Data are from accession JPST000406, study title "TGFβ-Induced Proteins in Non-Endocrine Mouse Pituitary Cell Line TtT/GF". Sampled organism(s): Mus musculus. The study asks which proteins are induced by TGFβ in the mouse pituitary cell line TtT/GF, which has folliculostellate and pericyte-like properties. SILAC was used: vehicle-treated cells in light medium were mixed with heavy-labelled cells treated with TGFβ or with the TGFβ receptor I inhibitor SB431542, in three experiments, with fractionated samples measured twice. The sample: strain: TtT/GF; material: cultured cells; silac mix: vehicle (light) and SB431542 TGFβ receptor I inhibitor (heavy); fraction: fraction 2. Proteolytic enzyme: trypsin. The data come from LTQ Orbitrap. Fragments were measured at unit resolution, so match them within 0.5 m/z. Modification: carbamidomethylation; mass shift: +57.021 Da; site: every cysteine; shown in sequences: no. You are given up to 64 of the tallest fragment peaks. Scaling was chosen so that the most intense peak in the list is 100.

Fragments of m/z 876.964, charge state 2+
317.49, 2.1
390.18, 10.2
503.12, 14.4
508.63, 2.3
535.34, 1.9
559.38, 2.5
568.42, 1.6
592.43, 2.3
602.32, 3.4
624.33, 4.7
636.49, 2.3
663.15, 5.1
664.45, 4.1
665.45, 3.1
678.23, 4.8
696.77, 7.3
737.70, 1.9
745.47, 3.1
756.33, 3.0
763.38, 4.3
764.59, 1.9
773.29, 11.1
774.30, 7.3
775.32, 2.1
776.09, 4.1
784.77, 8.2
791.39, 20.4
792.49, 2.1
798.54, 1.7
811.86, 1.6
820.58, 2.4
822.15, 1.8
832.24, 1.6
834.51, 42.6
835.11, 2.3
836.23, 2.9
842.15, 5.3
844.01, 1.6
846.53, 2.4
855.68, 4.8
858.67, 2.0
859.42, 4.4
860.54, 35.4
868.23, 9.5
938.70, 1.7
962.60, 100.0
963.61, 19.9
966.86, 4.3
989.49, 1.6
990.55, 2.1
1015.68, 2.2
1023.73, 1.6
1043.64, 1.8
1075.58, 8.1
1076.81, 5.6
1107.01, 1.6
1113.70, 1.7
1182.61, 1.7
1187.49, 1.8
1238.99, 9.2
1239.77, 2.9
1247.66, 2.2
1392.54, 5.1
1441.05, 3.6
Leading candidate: IAQSDYIPTQQDVLR(+6.02) (0.99)
Mods: a heavy SILAC label on R15
Elemental formula: C70[13C]6H123N21O26
Matched intensity: 54%
Cleavages seen: 7 of 14
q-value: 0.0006
Protein's organism: Mus musculus
Measured neutral mass: 1751.913 Da
Order taken from the database: Q3-D5, P8-T9, Q11-R15
Annotated peaks: y5 at 636.49, y8 at 962.60, y9 at 1075.58, y10 at 1238.99, y13++ at 784.77, y14++ at 820.58, b6 at 678.23, b7 at 791.39, b9 at 989.49, b7-H2O at 773.29, a7 at 763.38, a8 at 860.54, precursor-H2O++ at 868.23, b7 13C at 792.49, y8 13C at 963.61